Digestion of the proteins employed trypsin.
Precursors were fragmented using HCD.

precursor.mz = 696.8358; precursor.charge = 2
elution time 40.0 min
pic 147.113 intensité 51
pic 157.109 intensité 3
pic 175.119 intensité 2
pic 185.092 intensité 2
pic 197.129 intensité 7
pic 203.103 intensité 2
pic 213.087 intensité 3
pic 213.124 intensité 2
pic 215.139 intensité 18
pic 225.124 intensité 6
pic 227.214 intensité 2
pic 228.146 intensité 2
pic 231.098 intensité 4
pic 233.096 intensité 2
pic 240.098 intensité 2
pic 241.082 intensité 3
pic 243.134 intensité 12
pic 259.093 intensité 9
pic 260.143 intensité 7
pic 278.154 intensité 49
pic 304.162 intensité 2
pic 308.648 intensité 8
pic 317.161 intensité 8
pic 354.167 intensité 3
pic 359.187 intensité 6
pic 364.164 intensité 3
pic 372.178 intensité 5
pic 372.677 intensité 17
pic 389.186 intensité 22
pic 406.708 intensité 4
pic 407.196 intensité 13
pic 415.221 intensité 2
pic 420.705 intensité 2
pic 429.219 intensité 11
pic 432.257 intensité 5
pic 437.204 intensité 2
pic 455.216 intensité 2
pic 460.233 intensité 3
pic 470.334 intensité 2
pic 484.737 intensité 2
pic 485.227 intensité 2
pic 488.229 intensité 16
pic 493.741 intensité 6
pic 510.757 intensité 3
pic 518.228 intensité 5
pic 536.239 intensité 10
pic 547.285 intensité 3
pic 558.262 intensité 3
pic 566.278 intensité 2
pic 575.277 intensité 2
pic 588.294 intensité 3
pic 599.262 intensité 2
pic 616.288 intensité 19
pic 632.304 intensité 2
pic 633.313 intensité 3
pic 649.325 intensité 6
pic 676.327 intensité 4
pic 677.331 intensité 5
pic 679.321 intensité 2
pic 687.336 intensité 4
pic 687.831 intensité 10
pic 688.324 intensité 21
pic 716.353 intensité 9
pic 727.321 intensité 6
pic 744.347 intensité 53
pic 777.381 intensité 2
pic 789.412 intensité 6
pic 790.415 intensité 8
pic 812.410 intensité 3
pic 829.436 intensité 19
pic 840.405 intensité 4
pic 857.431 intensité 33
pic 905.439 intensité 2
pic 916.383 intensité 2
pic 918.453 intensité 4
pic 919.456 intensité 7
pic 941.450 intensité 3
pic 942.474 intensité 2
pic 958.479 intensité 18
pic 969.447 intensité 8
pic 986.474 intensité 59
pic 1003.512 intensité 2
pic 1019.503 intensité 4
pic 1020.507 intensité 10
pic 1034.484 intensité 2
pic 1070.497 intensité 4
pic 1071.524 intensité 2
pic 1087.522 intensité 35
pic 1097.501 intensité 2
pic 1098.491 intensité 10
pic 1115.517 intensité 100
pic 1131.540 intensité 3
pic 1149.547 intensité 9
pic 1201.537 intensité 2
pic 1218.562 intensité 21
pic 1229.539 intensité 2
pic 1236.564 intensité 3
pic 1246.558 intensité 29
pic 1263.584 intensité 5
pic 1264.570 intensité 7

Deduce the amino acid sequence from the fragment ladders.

The precursor ion (m/z 696.8358, charge 2+) has a neutral mass of 1391.657 Da.

The y ladder begins at 19.018 (water plus a proton) and is read from the C-terminus:
y1 147.113: +128.095 = K
y2 278.154: +131.041 = M
y3 407.196: +129.042 = E
y4 536.239: +129.043 = E
y5 649.325: +113.086 = L/I
y6 777.381: +128.056 = Q
y7 905.439: +128.058 = Q
y8 1034.484: +129.045 = E
y10 1236.564: +202.080 = a mass that would fit A + M, or C + V, or T + T
Step from the last y ion to MH+: 156.10 = R

With a proton (1.007) as the starting point, the b ladder from the N-terminus reads:
b2 228.146: +227.139 = a mass that would fit A + R, or L/I + N, or Q + V
b3 359.187: +131.041 = M
b4 488.229: +129.042 = E
b5 616.288: +128.059 = Q
b6 744.347: +128.059 = Q
b7 857.431: +113.084 = L/I
b8 986.474: +129.043 = E
b9 1115.517: +129.043 = E
b10 1246.558: +131.041 = M
What remains between the final b ion and the whole peptide (MH+, less water)? 128.10 = K

Across the two ladders, b 228.146 to the complement of y 1236.564: 71.04 = A

The matched sequence, RAMEQQLEEMK, has a theoretical mass of 1391.654 Da. Note that the steps do not separate L from I.

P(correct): 0.99
Matched peaks: 147.11 y1; 278.15 y2; 407.20 y3; 536.24 y4; 649.33 y5; 777.38 y6; 905.44 y7; 1034.48 y8; 1236.56 y10; 228.15 b2; 359.19 b3; 488.23 b4; 616.29 b5; 308.65 b5^2+; 744.35 b6; 372.68 b6^2+; 857.43 b7; 429.22 b7^2+; 986.47 b8; 493.74 b8^2+; 1115.52 b9; 558.26 b9^2+; 1246.56 b10; 260.14 y2-H2O; 389.19 y3-H2O; 518.23 y4-H2O; 1218.56 y10-H2O; 599.26 b5-NH3; 727.32 b6-NH3; 364.16 b6-NH3^2+; 840.41 b7-NH3; 420.71 b7-NH3^2+; 969.45 b8-NH3; 484.74 b8-H2O^2+; 485.23 b8-NH3^2+; 1097.50 b9-H2O; 1098.49 b9-NH3; 1229.54 b10-NH3; 460.23 a4; 588.29 a5; 716.35 a6; 829.44 a7; 958.48 a8; 1087.52 a9; 687.83 parent-H2O^2+; 688.32 parent-NH3^2+; 215.14 int LE-CO; 225.12 int LE-H2O; 231.10 int EE-CO; 241.08 int EE-H2O; 243.13 int LE; 259.09 int EE; 354.17 int LEE-H2O; 372.18 int LEE